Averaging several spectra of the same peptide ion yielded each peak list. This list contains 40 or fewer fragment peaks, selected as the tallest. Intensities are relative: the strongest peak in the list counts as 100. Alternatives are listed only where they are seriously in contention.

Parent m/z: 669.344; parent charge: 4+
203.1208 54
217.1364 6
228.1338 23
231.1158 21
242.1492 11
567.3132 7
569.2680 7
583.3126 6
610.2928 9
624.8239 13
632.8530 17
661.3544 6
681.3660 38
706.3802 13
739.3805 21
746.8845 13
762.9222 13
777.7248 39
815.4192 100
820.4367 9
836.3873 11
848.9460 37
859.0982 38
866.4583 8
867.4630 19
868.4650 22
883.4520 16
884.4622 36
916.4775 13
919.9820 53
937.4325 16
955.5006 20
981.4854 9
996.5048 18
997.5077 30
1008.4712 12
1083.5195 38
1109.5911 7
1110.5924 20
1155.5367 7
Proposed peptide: VMIDNN[+0.9840]RPPAVLRNMQTLYNTGR (35%); alternatively VMIDN[+0.9840]NRPPAVLRNMQTLYNTGR (30%); alternatively VMIDNNRPPAVLRN[+0.9840]MQTLYNTGR (20%)
The site of the modification is ambiguous.
Source protein: Fructose-bisphosphate aldolase class 1 (fbaB, P0A991)
Assigned peaks for the leading candidate: a2 = 203.1208; b2 = 231.1158; y5 = 610.2928; b12++ = 661.3544; y20+++ = 777.7248; y21+++ = 815.4192; y22+++ = 859.0982; y15++ = 867.4630; y9 = 1083.5195

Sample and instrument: Source organism: Escherichia coli. The technique used to fragment the peptides was HCD.